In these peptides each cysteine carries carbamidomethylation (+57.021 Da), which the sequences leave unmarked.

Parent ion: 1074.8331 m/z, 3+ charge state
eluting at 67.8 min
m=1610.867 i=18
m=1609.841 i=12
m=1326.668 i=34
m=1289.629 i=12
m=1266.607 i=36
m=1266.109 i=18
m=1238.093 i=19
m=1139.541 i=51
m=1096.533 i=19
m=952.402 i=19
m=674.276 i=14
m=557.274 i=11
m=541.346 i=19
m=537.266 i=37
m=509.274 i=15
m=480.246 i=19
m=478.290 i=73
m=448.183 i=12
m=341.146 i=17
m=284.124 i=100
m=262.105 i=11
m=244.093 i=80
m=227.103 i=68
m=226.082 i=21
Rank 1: SSSFGPEGPVPVDSAGYFDNVPGGTAHDFRR [0.60]
Neutral mass: 3221.477 Da
Peak assignments: 478.29 [y(3)], 480.25 [y(8) 2+], 1326.67 [y(12)], 1139.54 [y(21) 2+], 1266.11 [y(24) 2+], 262.11 [b(3)], 1096.53 [y(10)-NH3], 244.09 [b(3)-H2O], 448.18 [b(5)-H2O], 674.28 [b(7)-H2O], 227.10 [internal PE], 284.12 [internal GPE], 341.15 [internal GPEG], 1266.61 [y(24) 2+ isotope]

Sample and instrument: Species: Microbacterium sp. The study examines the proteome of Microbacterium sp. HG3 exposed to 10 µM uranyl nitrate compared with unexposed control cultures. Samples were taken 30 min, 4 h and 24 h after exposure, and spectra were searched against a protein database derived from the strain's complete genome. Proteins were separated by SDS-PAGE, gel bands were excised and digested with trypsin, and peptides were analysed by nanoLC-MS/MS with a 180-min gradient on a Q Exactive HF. Experimental condition: strain: HG3. Proteins were digested with trypsin. These spectra were measured on Q Exactive HF.